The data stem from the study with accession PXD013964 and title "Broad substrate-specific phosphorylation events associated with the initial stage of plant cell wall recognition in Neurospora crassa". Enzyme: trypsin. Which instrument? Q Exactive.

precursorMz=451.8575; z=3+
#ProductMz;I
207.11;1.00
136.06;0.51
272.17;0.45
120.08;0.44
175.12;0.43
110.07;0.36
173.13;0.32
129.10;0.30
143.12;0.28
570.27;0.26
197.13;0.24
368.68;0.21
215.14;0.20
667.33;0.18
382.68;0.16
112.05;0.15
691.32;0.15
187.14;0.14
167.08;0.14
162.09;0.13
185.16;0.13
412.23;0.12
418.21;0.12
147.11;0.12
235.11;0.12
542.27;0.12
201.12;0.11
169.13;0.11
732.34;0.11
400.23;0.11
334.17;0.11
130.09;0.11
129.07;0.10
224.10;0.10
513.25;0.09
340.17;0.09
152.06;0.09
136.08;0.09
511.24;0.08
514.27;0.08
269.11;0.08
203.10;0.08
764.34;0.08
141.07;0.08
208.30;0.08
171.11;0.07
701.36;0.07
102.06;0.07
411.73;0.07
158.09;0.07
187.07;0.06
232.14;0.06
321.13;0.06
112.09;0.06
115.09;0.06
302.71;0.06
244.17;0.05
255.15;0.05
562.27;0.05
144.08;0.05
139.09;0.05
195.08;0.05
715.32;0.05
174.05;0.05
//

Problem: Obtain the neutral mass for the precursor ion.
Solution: 1352.551 Da. Working: subtract the proton mass 1.00728 from the m/z, then multiply by 3.

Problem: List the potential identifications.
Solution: SFADVS[Phospho]PGGSHGR [99%]

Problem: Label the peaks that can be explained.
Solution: 175.12 y1, 232.14 y2, 570.27 y6, 667.33 y7, 334.17 y7(2+), 235.11 b2, 158.09 y1-17, 368.68 y8-98(2+), 418.21 y9-98(2+), 511.24 y11-98(2+), 207.11 a2, 110.07 imm. H, 112.09 imm. R-17, 120.08 imm. F

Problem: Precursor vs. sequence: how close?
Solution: With a calculated m/z of 451.8576, the error comes to -0.3 ppm.

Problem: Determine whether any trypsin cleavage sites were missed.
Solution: It has none.

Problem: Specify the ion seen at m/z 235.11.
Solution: Assignment for m/z 235.11: b2, i.e. the first 2 residues (SF), charge 1+.

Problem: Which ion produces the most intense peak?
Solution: At m/z 207.11 the ion is a2, which denotes the first 2 residues (SF), charge 1+, minus CO.